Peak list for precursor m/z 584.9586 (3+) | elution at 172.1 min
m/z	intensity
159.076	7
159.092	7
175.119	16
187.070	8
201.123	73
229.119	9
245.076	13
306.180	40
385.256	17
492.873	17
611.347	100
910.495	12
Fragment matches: y1 +R = 175.119, y3 +LP = 385.256, y5 +PE = 611.347, y5²⁺ = 306.180, y8 +DLA = 910.495, b2 +DL = 229.119, a2 = 201.123, internal DA-CO = 159.076, internal DA = 187.070, internal DE = 245.076
Peptide matches:
* DLDADELADLAPELPR, probability 90%
Modifications: none
Elemental formula: C75H121N19O29
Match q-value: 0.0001
Species: Pseudomonas aeruginosa
Measured neutral mass: 1751.854 Da

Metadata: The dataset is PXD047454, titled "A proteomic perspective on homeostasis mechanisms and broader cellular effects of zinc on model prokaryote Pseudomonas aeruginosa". organism=Pseudomonas aeruginosa PAO1. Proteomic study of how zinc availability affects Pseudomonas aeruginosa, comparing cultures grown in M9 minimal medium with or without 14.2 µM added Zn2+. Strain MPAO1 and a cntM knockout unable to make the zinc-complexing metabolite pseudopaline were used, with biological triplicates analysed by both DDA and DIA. Sample conditions: material: cells; medium: M9 minimal medium; time: 16 h (mid-log phase). Protease for the digest: trypsin. Note that the instrument was Q Exactive.